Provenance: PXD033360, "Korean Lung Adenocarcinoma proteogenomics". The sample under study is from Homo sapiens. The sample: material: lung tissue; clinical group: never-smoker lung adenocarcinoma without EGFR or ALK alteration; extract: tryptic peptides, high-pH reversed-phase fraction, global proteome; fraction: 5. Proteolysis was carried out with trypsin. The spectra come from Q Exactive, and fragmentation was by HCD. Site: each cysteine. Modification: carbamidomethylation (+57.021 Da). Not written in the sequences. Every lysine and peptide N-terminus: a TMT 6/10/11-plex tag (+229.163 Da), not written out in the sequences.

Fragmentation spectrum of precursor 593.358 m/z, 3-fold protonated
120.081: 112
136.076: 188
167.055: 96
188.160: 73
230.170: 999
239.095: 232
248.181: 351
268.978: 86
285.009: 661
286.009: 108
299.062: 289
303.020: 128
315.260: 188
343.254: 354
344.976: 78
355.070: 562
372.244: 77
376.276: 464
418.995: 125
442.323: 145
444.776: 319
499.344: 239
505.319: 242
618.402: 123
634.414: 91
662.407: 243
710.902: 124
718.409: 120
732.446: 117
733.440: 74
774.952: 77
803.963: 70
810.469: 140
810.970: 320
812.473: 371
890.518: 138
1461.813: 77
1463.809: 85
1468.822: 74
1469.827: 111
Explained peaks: y1 = 376.276, y2 = 505.319, y3 = 618.402, y4 = 732.446, y5²⁺ = 444.776, y10²⁺ = 718.409, b1 = 343.254, b2 = 442.323, b3 = 499.344, b4 = 662.407, b6 = 890.518, a1 = 315.260, a4 = 634.414, Y immonium = 136.076, intact tag = 230.170
Proposed sequence: LVGYLDRNLEK
Assignment confidence: 99%
Mods: only the fixed ones
Elemental formula: C75[13C]8H138N18[15N]2O22
Calculated mass: 1777.0504 Da
Explained intensity: 47%
Backbone bonds with an ion: 9 of 10
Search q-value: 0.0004
Source protein: Prosaposin (PSAP, P07602)
Taxon: Homo sapiens
Measured neutral mass: 1777.052 Da
Residues the ladder does not order: L5-D6